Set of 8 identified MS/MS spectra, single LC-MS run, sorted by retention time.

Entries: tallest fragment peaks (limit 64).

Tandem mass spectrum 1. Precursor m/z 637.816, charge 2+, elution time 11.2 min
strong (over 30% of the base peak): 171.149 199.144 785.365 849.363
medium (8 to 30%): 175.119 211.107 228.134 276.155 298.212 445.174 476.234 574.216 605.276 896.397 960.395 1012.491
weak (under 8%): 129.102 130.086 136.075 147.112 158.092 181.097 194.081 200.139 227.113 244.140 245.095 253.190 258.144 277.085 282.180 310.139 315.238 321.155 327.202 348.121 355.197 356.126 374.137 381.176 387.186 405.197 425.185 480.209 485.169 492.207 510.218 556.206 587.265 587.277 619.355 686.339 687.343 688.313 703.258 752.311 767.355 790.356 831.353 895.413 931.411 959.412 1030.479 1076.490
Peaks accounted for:
199.144,b2
171.149,a2
785.365,y7-CH4SO
849.363,y7
228.134,VQ internal
298.212,b3
476.234,y4
1012.491,y9-CH4SO
276.155,y2
574.216,PM(+15.99)EAE internal
605.276,y5
960.395,y8-NH3
445.174,PM(+15.99)EA internal
245.095,PM(+15.99) internal
147.112,y1
374.137,PM(+15.99)E internal
129.102,y1-H2O
327.202,VVQ internal
703.258,PM(+15.99)EAEE internal
258.144,y2-H2O
387.186,y3-H2O
1076.490,y9
277.085,M(+15.99)E internal
425.185,y7++
356.126,PM(+15.99)E-H2O internal
130.086,y1-NH3
405.197,y3
587.265,y5-H2O
752.311,y6
688.313,y6-CH4SO
959.412,y8-H2O
831.353,y7-H2O
348.121,M(+15.99)EA internal
200.139,VQ-CO internal
480.209,y8-H2O++
Peptide call: VVVQPM(+15.99)EAEEK (confidence 0.99)
PTMs: oxidation on M6 | Share of listed intensity explained: 79% | Cleavages seen: 9 of 10 | Source protein: Co-chaperonin GroES (groES, Q1PY42) | Protein's organism: Kuenenia stuttgartiensis

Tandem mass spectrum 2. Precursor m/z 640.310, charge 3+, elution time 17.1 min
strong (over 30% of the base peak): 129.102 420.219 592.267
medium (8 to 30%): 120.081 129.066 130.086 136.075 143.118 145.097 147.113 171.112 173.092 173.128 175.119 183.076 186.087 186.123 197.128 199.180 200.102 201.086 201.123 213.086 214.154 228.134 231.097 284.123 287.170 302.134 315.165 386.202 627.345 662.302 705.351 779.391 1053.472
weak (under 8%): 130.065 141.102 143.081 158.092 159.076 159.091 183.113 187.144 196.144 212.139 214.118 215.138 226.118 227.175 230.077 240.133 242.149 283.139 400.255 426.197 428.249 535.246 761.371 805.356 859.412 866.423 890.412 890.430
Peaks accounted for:
592.267,y6
420.219,y4
705.351,y7
175.119,y1
535.246,y5
890.430,y9
158.092,y1-NH3
159.091,imm. W
Peptide call: VKSWGLNDEGQLGDGSTR (confidence 0.90)
PTMs: none | Share of listed intensity explained: 19% | Cleavages seen: 6 of 17

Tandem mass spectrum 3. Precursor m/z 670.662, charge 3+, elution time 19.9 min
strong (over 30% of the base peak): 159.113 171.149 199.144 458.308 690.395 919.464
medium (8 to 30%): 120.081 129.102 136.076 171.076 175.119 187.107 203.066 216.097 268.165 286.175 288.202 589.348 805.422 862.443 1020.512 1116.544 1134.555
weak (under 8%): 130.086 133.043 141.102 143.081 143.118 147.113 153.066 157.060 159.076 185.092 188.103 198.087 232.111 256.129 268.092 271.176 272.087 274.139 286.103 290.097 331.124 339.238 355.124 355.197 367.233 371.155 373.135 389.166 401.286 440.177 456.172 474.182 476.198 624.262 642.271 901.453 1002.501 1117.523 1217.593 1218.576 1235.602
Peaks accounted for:
171.149,a2
919.464,y9
199.144,b2
458.308,y4
690.395,y6
159.113,VS-CO internal
175.119,y1
187.107,VS internal
589.348,y5
268.165,b3-H2O
862.443,y8
288.202,y2
1020.512,y10
216.097,TN internal
286.175,b3
1116.544,y11-H2O
805.422,y7
203.066,SD internal
1134.555,y11
401.286,y3
272.087,SDS-H2O internal
1117.523,y11-NH3
367.233,b4-H2O
389.166,SVSD internal
271.176,y2-NH3
1217.593,y12-H2O
1002.501,y10-H2O
198.087,TN-H2O internal
901.453,y9-H2O
188.103,TN-CO internal
331.124,TGGD internal
1235.602,y12
159.076,TG internal
290.097,SDS internal
256.129,SVS-H2O internal
274.139,SVS internal
1218.576,y12-NH3
Peptide call: VVSVSDSTTNTGGDTMGIIR (confidence 0.99)
PTMs: none | Share of listed intensity explained: 81% | Cleavages seen: 14 of 19 | Source protein: Uncharacterized protein (KsCSTR_48360, Q1PVQ6) | Protein's organism: Kuenenia stuttgartiensis

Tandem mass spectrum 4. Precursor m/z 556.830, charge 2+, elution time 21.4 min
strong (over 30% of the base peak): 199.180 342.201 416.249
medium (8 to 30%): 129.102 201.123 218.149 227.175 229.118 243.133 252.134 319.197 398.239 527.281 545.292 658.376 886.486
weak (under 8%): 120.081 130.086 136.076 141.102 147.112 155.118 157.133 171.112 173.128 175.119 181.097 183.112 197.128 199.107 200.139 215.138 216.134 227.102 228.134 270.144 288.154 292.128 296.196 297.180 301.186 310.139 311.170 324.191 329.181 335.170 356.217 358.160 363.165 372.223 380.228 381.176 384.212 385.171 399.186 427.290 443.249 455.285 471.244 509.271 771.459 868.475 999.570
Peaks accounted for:
199.180,a2
416.249,y4
342.201,b3
886.486,y8
227.175,b2
201.123,y2-NH3
229.118,ID internal
658.376,y6
398.239,y4-H2O
218.149,y2
527.281,y5-H2O
129.102,y1-H2O
252.134,PTA-H2O internal
243.133,LE internal
319.197,y3
545.292,y5
147.112,y1
181.097,PT-H2O internal
771.459,y7
270.144,PTA internal
200.139,y2-H2O
199.107,PT internal
130.086,y1-NH3
471.244,DILE internal
171.112,PT-CO internal
301.186,y3-H2O
215.138,LE-CO internal
999.570,y9
324.191,b3-H2O
868.475,y8-H2O
427.290,a4
455.285,b4
227.102,EP internal
399.186,EPTA internal
356.217,ILE internal
Peptide call: LIDILEPTAK (confidence 0.99)
PTMs: none | Share of listed intensity explained: 91% | Cleavages seen: 9 of 9 | Source protein: Small ribosomal subunit protein uS10 (rpsJ, Q1Q139) | Protein's organism: Kuenenia stuttgartiensis

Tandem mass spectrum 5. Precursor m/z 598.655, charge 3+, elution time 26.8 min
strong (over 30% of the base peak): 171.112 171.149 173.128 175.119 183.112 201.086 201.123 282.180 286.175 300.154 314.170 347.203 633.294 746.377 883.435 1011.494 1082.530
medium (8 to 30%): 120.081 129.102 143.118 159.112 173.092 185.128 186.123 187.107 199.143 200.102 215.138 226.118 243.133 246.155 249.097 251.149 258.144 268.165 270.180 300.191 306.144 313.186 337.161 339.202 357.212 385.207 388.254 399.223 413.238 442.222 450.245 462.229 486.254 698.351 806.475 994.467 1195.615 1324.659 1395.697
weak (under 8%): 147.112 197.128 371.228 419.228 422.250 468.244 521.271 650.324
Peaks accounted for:
633.294,y6
746.377,y7
883.435,y8
282.180,b3-H2O
1082.530,y10
347.203,y3
201.123,b2
173.128,a2
201.086,AE internal
300.154,VAE internal
171.149,VV-CO internal
286.175,SVV internal
1011.494,y9
175.119,y1
183.112,b2-H2O
314.170,AEI internal
171.112,VA internal
187.107,SV internal
159.112,SV-CO internal
199.143,VV internal
215.138,EI-CO internal
385.207,AEIA internal
357.212,SVVA internal
300.191,b3
173.092,TA internal
251.149,HL internal
143.118,VA-CO internal
268.165,SVV-H2O internal
1395.697,y13
337.161,AQH internal
1195.615,y11
442.222,y8++
243.133,EI internal
185.128,IA internal
994.467,y9-NH3
698.351,y13++
246.155,y2
462.229,y4
450.245,IAQH internal
413.238,VAEI internal
399.223,VVAE internal
1324.659,y12
270.180,VVA internal
313.186,IAQ internal
200.102,AQ internal
Peptide call: ISVVAEIAQHLGNDTAR (confidence 0.99)
PTMs: none | Share of listed intensity explained: 86% | Cleavages seen: 14 of 16 | Source protein: ATP synthase subunit beta (atpD, Q1Q3H0) | Protein's organism: Kuenenia stuttgartiensis

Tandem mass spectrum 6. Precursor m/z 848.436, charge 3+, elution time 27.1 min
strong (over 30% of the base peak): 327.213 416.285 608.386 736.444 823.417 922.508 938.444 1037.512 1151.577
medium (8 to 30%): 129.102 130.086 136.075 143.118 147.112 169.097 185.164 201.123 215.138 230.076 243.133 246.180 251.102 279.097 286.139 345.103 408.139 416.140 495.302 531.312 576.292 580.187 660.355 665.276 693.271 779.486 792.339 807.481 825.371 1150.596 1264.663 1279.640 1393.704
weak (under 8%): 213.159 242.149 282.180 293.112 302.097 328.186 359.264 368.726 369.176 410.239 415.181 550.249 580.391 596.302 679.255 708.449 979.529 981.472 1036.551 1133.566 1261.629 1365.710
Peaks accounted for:
1151.577,b12
938.444,y8
1037.512,y9
416.285,y4
327.213,b3
736.444,b7
823.417,y7
608.386,b6
922.508,b9
1393.704,b14
246.180,y2
1150.596,y10
531.312,y5
243.133,IE internal
1279.640,y11
807.481,b8
345.103,DGGD internal
660.355,y6
215.138,IE-CO internal
230.076,DGG internal
147.112,y1
495.302,b5
286.139,GDI internal
185.164,LV-CO internal
136.075,imm. Y
169.097,PA internal
408.139,DYE internal
129.102,y1-H2O
1264.663,b13
143.118,a2
576.292,b12++
251.102,DY-CO internal
130.086,y1-NH3
779.486,a8
279.097,DY internal
580.391,a6
368.726,b7++
1036.551,b11
293.112,YE internal
415.181,GDIE internal
979.529,b10
708.449,a7
1261.629,y11-H2O
1365.710,a14
302.097,EDG internal
410.239,PALQ internal
1133.566,b12-H2O
282.180,PAL internal
359.264,y3
213.159,LV internal
242.149,LQ internal
328.186,LVD internal
596.302,PALQAD internal
Peptide call: GIRPALQADGGDIELVDYEDGIVK (confidence 0.99)
PTMs: none | Share of listed intensity explained: 90% | Cleavages seen: 20 of 23 | Source protein: NIF system FeS cluster assembly NifU C-terminal domain-containing protein (KsCSTR_27240, Q1Q0K4) | Protein's organism: Kuenenia stuttgartiensis

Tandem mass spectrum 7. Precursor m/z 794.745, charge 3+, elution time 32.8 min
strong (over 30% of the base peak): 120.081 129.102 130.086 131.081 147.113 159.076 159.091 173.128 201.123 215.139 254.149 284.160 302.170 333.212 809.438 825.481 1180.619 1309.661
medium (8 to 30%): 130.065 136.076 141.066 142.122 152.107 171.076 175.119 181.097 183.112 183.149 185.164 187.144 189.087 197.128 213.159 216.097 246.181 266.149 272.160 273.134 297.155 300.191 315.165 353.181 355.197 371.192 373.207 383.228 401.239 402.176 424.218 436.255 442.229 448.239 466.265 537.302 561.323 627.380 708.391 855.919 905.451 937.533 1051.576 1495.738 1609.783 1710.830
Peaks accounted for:
284.160,SLT-H2O internal
254.149,b3-H2O
201.123,SL internal
173.128,SL-CO internal
333.212,y3
147.113,y1
129.102,y1-H2O
302.170,SLT internal
809.438,y7
1309.661,y11
159.091,imm. W
130.086,y1-NH3
215.139,LT internal
159.076,b2
1180.619,y10
120.081,imm. F
131.081,a2
708.391,y6
197.128,LT-H2O internal
1051.576,y9
216.097,TN internal
448.239,y4
187.144,LT-CO internal
373.207,b4
1495.738,y12
185.164,IV-CO internal
246.181,y2
1710.830,y14
561.323,y5
272.160,b3
213.159,IV internal
905.451,y15++
297.155,VTN-H2O internal
442.229,b5-H2O
355.197,b4-H2O
300.191,SIV internal
171.076,TS-H2O internal
315.165,VTN internal
183.112,SL-H2O internal
141.066,b2-H2O
189.087,TS internal
1609.783,y13
855.919,y14++
401.239,TSIV internal
937.533,y8
402.176,TNW internal
Peptide call: ASLTSIVTNWEENKTFLDSVK (confidence 0.99)
PTMs: none | Share of listed intensity explained: 82% | Cleavages seen: 18 of 20

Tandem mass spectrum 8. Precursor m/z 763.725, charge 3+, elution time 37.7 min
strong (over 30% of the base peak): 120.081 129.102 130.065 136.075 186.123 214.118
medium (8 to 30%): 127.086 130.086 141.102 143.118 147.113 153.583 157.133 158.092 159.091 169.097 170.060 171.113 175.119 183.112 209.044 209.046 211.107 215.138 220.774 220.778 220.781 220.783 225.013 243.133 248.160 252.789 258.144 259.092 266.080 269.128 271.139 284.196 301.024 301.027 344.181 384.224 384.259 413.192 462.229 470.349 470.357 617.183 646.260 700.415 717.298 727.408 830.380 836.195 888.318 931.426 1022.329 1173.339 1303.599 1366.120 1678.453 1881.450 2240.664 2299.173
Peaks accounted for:
120.081,imm. F
129.102,y1-H2O
147.113,y1
130.086,y1-NH3
646.260,b5
931.426,b8
717.298,b6
830.380,b7
727.408,y6
248.160,y2
Peptide call: DMRQDAITLEEIFHQITTK (confidence 0.90)
PTMs: none | Share of listed intensity explained: 23% | Cleavages seen: 7 of 18 | Source protein: Putative ABC-type transport system (ATPase component) (KsCSTR_20420, Q1Q2T1) | Protein's organism: Kuenenia stuttgartiensis

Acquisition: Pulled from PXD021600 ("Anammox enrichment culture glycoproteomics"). Organisms in this study: Candidatus Kuenenia stuttgartensis and Candidatus Brocadia sapporoensis. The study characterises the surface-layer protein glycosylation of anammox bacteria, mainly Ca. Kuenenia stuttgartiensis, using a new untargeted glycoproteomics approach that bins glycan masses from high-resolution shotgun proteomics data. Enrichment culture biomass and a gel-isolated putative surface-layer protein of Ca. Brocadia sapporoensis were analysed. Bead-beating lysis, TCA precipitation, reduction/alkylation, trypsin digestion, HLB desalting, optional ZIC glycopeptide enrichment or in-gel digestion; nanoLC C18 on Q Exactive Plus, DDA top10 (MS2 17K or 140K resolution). Sample conditions: material: enrichment culture biomass. Protease for the digest: trypsin. Tandem mass spectra were obtained by HCD.